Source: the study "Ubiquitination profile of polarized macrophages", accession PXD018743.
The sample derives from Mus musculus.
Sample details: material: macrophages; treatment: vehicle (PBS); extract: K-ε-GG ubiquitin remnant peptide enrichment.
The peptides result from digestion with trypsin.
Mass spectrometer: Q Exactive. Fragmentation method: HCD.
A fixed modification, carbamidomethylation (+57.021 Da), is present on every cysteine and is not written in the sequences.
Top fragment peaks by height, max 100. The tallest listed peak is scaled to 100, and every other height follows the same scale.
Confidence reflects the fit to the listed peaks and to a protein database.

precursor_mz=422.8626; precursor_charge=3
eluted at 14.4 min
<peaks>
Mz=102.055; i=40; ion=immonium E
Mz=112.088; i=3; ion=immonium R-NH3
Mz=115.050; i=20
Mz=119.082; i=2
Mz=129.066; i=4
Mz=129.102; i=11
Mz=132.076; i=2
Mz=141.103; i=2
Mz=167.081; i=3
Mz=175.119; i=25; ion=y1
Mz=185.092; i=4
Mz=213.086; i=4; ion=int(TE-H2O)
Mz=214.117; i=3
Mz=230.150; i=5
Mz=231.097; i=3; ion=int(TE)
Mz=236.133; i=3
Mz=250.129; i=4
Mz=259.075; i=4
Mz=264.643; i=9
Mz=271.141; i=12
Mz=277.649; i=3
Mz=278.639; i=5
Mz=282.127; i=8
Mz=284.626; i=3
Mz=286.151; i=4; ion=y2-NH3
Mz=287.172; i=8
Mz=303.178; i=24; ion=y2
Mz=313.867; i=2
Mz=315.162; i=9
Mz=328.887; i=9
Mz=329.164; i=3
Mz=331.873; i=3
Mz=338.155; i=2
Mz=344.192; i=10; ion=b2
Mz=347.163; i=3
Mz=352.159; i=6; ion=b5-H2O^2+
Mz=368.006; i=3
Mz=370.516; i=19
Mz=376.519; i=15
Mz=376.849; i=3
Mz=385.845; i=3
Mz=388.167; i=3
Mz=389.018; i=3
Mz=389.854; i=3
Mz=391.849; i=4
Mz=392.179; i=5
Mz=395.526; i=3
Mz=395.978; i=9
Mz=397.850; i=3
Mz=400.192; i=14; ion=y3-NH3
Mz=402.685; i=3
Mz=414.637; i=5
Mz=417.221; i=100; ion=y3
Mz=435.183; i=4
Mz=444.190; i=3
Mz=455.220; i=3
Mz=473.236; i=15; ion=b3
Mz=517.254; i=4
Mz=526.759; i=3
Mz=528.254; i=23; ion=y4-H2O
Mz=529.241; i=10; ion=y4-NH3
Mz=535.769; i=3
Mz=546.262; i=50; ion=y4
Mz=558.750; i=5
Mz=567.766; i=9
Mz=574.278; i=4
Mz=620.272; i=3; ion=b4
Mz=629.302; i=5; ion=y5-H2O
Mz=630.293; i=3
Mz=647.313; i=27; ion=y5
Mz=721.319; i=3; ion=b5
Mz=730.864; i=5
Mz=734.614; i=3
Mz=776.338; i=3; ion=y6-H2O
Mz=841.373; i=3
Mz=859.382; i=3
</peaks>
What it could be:
#1 TK(gg)EM(ox)TENQR [0.99]
Calculated monoisotopic mass: 1265.5670 Da; Error: -0.8 ppm; Cleavages seen: 7 of 8; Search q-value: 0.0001; Species: Mus musculus; Neutral mass: 1265.566 Da; Order not shown by the fragments: T1-K2